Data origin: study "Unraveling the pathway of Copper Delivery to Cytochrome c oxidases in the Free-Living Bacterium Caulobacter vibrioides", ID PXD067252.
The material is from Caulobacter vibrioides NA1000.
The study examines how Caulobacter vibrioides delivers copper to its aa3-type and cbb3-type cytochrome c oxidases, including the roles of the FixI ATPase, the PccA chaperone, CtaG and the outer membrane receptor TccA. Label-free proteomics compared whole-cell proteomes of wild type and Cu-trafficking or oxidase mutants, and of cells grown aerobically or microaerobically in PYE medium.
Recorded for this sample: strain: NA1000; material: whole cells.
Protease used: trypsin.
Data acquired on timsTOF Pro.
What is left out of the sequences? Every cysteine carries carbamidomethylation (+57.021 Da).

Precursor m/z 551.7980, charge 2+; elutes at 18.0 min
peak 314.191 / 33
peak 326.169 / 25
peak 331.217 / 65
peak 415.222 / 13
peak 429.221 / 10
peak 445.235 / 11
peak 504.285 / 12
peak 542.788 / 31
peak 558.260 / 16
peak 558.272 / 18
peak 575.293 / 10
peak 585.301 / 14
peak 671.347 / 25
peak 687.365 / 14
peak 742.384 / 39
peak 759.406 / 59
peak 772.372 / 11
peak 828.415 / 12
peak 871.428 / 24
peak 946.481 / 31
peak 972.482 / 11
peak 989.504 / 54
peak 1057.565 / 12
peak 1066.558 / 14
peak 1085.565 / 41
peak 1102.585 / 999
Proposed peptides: {"LTEALEDRR": "99%"}
Chemical formula: C45H79N15O17
Mass error: +3.3 ppm
Matched intensity: 89%
Backbone bonds with an ion: 5 of 8
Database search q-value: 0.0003
Protein match: ABC transporter permease protein (CCNA_02403, A0A0H3CC01)
Measured neutral mass: 1101.581 Da
Order not shown by the fragments: T2-E3, E6-D7
What each peak is:
- 331.217: y2
- 575.293: y4
- 759.406: y6
- 989.504: y8
- 415.222: b4
- 772.372: b7
- 314.191: y2-17
- 429.221: y3-17
- 558.260: y4-17
- 671.347: y5-17
- 742.384: y6-17
- 871.428: y7-17
- 972.482: y8-17
- 326.169: b3-18
- 542.788: prec-18(2+)
- 1102.585: prec